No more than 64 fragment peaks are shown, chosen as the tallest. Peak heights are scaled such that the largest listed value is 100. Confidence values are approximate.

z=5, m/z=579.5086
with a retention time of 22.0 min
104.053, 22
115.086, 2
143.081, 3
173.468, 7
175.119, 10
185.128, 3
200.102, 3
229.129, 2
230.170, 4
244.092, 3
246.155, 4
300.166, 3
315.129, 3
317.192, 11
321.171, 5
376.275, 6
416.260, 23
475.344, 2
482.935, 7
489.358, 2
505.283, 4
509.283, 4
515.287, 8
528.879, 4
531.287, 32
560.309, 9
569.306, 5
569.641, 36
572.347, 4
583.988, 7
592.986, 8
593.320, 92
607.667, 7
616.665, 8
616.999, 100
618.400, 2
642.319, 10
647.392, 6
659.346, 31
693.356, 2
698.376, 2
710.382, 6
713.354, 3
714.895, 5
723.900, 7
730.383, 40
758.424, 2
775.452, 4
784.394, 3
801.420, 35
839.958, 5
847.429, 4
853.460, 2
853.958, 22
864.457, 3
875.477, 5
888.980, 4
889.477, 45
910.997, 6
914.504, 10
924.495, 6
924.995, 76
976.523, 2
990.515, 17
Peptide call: (tmt)-VK(tmt)ADRDESSPYAAMLAAQDVAAR (secure)
Modified residues: a TMT 6/10/11-plex tag on the N-terminus and a TMT 6/10/11-plex tag on K2
Calculated mass: 2892.5169 Da
Precursor error: -3.6 ppm
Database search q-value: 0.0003
Protein: 40S ribosomal protein S14-like protein (CTHT_0071230, G0SFL1)
Protein's organism: Chaetomium thermophilum
Measured neutral mass: 2892.507 Da
What each peak is:
| m/z | ion |
|---|---|
| 175.119 | y1 +R |
| 246.155 | y2 +A |
| 317.192 | y3 +A |
| 416.260 | y4 +V |
| 531.287 | y5 +D |
| 659.346 | y6 +Q |
| 730.383 | y7 +A |
| 801.420 | y8 +A |
| 914.504 | y9 +L |
| 572.347 | b6++ |
| 723.900 | b9++ +ESS |
| 482.935 | b9+++ |
| 515.287 | b10+++ +P |
| 853.958 | b11++ +Y |
| 569.641 | b11+++ |
| 889.477 | b12++ +A |
| 593.320 | b12+++ |
| 924.995 | b13++ +A |
| 616.999 | b13+++ |
| 990.515 | b14++ +M |
| 698.376 | b15+++ +L |
| 229.129 | y2-NH3 |
| 300.166 | y3-NH3 |
| 642.319 | y6-NH3 |
| 321.171 | y6-H2O++ |
| 713.354 | y7-NH3 |
| 784.394 | y8-NH3 |
| 714.895 | b9-H2O++ |
| 115.086 | internal AA-CO |
| 143.081 | internal AA |
| 185.128 | internal LA |
| 200.102 | internal AQ |
| 244.092 | internal QD |
| 315.129 | internal AQD |
| 104.053 | M immonium |
| 230.170 | cleaved tag |

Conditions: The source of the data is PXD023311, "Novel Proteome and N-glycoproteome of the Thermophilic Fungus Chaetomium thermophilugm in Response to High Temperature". The origin of the sample is Thermochaetoides thermophila. Conditions of this sample: strain: CGMCC 3.17990; material: mycelium; medium: CCM medium; time: 3 days growth; temperature: 30, 50 and 55 °C mixed in one TMT set; fraction: 4. Protein cleavage by trypsin. Note that the data were acquired on Q Exactive Plus with HCD fragmentation.